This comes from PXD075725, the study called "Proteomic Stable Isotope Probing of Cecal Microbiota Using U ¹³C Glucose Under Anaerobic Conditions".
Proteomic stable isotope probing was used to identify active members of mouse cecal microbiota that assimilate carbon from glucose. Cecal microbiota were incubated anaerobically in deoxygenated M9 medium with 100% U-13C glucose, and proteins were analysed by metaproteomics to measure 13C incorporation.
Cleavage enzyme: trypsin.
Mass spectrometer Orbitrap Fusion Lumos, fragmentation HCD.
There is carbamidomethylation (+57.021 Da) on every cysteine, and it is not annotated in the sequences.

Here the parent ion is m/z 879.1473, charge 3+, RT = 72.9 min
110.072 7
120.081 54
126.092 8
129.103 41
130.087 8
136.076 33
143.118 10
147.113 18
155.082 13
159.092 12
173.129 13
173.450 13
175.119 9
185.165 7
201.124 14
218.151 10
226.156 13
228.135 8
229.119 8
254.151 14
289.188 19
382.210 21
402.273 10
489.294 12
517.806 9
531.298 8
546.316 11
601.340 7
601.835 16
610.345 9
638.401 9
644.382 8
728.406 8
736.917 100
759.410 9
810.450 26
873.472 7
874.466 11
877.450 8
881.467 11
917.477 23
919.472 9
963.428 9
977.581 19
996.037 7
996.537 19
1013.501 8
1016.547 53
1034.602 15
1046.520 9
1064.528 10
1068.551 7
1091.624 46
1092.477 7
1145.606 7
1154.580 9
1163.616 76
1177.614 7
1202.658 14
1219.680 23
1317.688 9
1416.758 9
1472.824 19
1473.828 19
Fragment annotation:
147.11	y1 +K
218.15	y2 +A
289.19	y3 +A
402.27	y4 +I
638.40	y6 +HV
977.58	y9 +PLE
489.29	y9(2+)
1034.60	y10 +G
517.81	y10(2+)
1091.62	y11 +G
546.32	y11(2+)
1219.68	y12 +Q
610.35	y12(2+)
1472.82	y15 +PGV
736.92	y15(2+)
810.45	y16(2+) +F
996.54	y20(2+)
531.30	b5
644.38	b6 +L
759.41	b7 +D
917.48	b9 +SA
1016.55	b10 +V
1163.62	b11 +F
1317.69	b13 +PG
1416.76	b14 +V
129.10	y1-H2O
130.09	y1-NH3
201.12	y2-NH3
1202.66	y12-NH3
601.34	y12-H2O(2+)
601.84	y12-NH3(2+)
728.41	y15-NH3(2+)
1145.61	b11-H2O
873.47	parent-NH3(3+)
155.08	int(PG)
228.14	int(VQ)
229.12	int(LD)
254.15	int(PGV)
382.21	int(PGVQ)
110.07	Imm-H
120.08	Imm-F
1473.83	y15 iso1
Best candidate: KMSALLDSAVFPGVQGGPLEHVIAAK
Probability correct: 99%
Modified residues: none | Formula: C119H195N31O34S | Monoisotopic mass: 2634.4203 Da | Explained intensity: 78% | Measured neutral mass: 2634.420 Da | Order taken from the database: K1-L5, S8-A9, P12-G13, P18-E20, H21-V22